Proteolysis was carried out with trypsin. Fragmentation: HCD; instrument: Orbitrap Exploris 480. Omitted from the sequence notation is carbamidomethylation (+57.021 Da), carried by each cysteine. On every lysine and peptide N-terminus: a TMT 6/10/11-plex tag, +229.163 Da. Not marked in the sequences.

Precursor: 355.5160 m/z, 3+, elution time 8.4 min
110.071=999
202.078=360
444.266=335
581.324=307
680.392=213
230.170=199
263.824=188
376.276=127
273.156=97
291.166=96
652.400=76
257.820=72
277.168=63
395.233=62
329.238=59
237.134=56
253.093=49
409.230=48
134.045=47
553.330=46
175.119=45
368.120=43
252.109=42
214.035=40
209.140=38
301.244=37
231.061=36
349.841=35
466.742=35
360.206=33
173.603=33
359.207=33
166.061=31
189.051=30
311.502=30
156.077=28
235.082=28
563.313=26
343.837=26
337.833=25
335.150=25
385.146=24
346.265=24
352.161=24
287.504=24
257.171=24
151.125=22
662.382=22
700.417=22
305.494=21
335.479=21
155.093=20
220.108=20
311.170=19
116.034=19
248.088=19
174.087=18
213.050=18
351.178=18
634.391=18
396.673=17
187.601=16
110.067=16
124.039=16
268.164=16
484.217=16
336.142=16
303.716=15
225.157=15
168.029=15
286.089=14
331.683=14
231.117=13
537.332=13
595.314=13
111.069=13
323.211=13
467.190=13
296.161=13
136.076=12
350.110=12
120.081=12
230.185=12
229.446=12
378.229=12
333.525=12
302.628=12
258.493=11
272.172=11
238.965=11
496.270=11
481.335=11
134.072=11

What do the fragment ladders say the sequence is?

Since the precursor at m/z 355.5160 has charge 3+, its neutral mass is 1063.526 Da.

y-ion series, C-terminus onward, starting at 19.018 (water plus a proton):
y1 134.045: +115.027 = D
y2 248.088: +114.043 = N
y3 385.146: +137.058 = H
y4 484.217: +99.071 = V
Mass difference, last y ion to MH+: 580.32 = a stretch of undetermined residues

b ladder as read from the N-terminus, with a proton (1.007) as the base:
b1 329.238: +328.231 = V with the terminal +229.16
b2 444.266: +115.028 = D
b3 581.324: +137.058 = H
b4 680.392: +99.068 = V
From the final b ion to the full peptide (MH+, water subtracted): 366.13 = a stretch of undetermined residues

The matching sequence is VDHVHND, which has a calculated mass of 1063.525 Da.

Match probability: 0.98
What each peak is: 110.071 is H immonium | 116.034 is y1-H2O | 134.045 is y1 | 209.140 is internal HV-CO | 230.170 is whole tag | 231.061 is y2-NH3 | 237.134 is internal HV | 248.088 is y2 | 252.109 is internal HN | 253.093 is internal DH | 291.166 is b3++ | 301.244 is a1 | 302.628 is y5-NH3++ | 329.238 is b1 | 349.841 is precursor-NH3+++ | 351.178 is internal VHN | 352.161 is internal DHV | 368.120 is y3-NH3 | 385.146 is y3 | 409.230 is b5++ | 444.266 is b2 | 467.190 is y4-NH3 | 484.217 is y4 | 553.330 is a3 | 563.313 is b3-H2O | 581.324 is b3 | 652.400 is a4 | 662.382 is b4-H2O | 680.392 is b4